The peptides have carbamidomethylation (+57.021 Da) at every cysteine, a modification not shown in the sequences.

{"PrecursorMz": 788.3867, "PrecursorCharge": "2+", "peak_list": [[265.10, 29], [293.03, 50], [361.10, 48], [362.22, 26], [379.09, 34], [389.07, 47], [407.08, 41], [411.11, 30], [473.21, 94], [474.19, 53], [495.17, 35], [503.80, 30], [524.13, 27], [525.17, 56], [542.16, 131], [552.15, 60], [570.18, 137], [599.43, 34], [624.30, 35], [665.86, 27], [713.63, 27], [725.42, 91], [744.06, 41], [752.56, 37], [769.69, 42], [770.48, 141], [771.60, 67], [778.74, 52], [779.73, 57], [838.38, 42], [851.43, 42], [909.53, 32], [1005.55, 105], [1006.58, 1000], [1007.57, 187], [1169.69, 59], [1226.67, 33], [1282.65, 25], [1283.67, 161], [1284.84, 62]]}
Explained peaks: y9 1006.58, y9 isotope 1007.57, y12 1283.67, b5 570.18, a5 542.16, y6 725.42, y12 isotope 1284.84, b5-H2O 552.15, y10 1169.69, b2 293.03, b4-H2O 389.07, b8 851.43, y7 838.38, b4 407.08, y5 624.30, y11 1226.67, y8 909.53, y9(2+) 503.80
Putative peptide: YEGGYPALTEVMNK(+4.03)
Est. probability: 0.99
Mods: a SILAC label on K14
Elemental formula: C70H102[2H]4N16O23S
Calculated mass: 1574.7589 Da
Precursor error: -0.0 ppm
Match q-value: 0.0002
Protein: Protein NipSnap homolog 2 (NIPSNAP2, O75323)
Residues: 130-143
Species: Homo sapiens
Neutral mass: 1574.759 Da
Residues whose order the peaks leave open: Y1-E2, E10-K14

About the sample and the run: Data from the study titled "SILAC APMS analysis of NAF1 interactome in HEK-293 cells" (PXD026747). Organism(s): Homo sapiens. Recorded for this sample: strain: Flp-In T-REx 293; material: cells; time: 3 h induction. Proteolytic enzyme: trypsin. The peptides were measured on LTQ Orbitrap Elite. Fragments were measured at unit resolution, so match them within 0.5 m/z.